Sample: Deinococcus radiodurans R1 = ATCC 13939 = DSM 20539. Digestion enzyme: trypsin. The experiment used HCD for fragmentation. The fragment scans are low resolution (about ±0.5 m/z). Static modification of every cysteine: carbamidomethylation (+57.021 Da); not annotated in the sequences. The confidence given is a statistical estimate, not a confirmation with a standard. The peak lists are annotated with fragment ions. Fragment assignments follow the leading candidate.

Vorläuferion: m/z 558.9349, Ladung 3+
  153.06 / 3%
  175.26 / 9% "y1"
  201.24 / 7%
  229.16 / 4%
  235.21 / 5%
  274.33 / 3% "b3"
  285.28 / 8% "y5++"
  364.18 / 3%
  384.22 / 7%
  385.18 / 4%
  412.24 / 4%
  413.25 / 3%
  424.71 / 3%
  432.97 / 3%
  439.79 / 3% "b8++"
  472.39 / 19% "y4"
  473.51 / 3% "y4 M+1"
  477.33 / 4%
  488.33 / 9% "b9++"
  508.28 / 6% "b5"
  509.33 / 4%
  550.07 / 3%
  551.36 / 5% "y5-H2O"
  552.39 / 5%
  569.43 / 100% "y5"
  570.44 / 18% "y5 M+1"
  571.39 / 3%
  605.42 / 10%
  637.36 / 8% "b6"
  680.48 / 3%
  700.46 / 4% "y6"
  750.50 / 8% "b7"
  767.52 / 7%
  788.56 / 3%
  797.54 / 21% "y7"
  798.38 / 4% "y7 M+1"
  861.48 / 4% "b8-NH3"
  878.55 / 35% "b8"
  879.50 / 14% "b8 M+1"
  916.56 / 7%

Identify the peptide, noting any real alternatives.
1) SGEPHELQPMPPAER	99%

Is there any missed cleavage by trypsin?
No.

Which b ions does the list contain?
b3, b5, b6, b7, b8 and b9.

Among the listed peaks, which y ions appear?
y1, y4, y5, y6 and y7.

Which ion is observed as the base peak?
The m/z 569.43 peak is y5, meaning the last 5 residues (PPAER), charge 1+.